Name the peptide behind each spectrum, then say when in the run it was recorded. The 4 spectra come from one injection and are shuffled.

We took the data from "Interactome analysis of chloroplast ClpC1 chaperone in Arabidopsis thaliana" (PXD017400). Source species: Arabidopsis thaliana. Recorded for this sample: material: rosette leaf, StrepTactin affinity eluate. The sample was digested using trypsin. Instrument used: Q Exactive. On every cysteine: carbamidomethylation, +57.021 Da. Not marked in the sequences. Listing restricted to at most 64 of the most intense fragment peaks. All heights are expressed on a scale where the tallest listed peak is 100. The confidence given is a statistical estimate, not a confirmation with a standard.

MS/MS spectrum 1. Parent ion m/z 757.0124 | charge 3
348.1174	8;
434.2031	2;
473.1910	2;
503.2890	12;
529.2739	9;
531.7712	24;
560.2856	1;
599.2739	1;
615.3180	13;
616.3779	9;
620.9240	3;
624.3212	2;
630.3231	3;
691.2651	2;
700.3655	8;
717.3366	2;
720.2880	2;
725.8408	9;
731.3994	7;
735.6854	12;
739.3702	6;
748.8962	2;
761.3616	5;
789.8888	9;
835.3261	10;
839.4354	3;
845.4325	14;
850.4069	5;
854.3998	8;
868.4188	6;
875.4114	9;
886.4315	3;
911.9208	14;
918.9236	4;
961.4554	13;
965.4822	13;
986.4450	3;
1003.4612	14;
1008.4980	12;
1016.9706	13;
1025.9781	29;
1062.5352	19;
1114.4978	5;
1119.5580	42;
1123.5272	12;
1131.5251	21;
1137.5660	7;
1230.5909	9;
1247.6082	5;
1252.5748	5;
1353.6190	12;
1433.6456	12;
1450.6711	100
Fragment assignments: 1450.67 y13, 1025.98 y18²⁺, 845.43 y8, 911.92 y16²⁺, 961.46 y17²⁺, 1016.97 y18-H2O²⁺, 1353.62 y12, 1008.50 y9, 503.29 y5, 1123.53 y10, 1433.65 y13-NH3, 789.89 y14²⁺, 725.84 y13²⁺, 616.38 y6, 854.40 y15²⁺, 348.12 b3, 731.40 y7, 1252.57 y11, 473.19 int(EVDE), 717.34 y13-NH3²⁺, 720.29 int(PTEDYN), 691.27 b6
Putative IDs: {"AM(ox)EVDEKPTEDYNDIGGLEK": 0.99}
Retention time: 25.3 min

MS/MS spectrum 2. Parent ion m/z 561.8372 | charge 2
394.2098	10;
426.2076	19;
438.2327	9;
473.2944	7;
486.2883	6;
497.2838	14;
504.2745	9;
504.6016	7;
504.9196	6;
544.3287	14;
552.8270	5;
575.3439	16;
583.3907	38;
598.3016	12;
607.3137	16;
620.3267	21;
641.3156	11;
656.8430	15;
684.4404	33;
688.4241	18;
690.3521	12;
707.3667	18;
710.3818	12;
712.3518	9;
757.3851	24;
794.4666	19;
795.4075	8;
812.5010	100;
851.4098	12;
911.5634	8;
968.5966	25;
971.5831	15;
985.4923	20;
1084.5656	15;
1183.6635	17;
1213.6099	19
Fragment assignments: 812.50 y7, 583.39 y5, 684.44 y6, 968.60 y9, 911.56 y8, 552.83 precursor-H2O²⁺
Putative IDs: {"GPGVQTPVIVR": 0.99}
Probable second peptide in the scan: GSKPKPDPSVLSIVEK/3 at m/z 560.99, with 575.34 y5, 688.42 y6, 710.38 b7, 971.58 y9, 1183.66 y11
Retention time: 23.8 min

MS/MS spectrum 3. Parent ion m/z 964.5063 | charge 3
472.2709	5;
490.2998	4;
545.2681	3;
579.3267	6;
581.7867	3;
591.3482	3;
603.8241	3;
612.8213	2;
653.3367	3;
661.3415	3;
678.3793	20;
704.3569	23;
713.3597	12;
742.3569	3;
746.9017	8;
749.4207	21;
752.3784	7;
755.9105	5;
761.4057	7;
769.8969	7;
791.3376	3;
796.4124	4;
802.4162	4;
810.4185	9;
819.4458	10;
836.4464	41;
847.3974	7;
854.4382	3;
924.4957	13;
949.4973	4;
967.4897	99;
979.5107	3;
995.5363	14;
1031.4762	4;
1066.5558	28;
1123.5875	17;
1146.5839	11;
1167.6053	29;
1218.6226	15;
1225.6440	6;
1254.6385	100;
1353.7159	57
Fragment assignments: 1254.64 y12, 967.49 y9, 1353.72 y13, 836.45 y8, 1167.61 y11, 1066.56 y10, 704.36 b13-H2O²⁺, 749.42 y7, 678.38 y6, 1123.59 b10, 995.54 b9, 924.50 b8, 713.36 b13²⁺, 819.45 b15²⁺, 769.90 b14²⁺, 579.33 b5, 490.30 y4, 854.44 b16-NH3²⁺, 591.35 y5, 603.82 b11-H2O²⁺, 612.82 b11²⁺
Putative IDs: {"LHLTNPTFAQTNSLVSTVMSASTTTLR": 0.99}
Retention time: 42.5 min

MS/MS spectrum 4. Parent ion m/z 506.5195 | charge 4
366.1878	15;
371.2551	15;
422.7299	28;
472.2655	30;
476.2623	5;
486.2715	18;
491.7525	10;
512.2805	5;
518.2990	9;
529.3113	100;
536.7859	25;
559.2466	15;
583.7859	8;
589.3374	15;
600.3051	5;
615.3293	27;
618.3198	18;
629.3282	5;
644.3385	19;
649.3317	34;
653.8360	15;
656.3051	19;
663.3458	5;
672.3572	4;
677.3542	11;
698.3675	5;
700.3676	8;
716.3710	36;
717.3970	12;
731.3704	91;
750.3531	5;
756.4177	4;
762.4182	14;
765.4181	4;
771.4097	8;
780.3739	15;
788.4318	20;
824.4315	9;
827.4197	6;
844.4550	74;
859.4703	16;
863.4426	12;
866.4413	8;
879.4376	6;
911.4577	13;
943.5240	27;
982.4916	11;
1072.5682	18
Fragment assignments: 529.31 y4, 731.37 y6, 844.46 y7, 472.27 y8²⁺, 422.73 y7²⁺, 943.52 y8, 536.79 y9²⁺, 788.43 b7, 644.34 y5, 1072.57 y9, 618.32 y10²⁺, 653.84 y11²⁺, 589.34 b5, 366.19 y6²⁺, 717.40 b6, 518.30 b4, 700.37 b6-NH3, 771.41 b7-NH3, 512.28 y4-NH3
Putative IDs: {"FKELAQAYEVLSDPEKR": 0.99}
Retention time: 30.5 min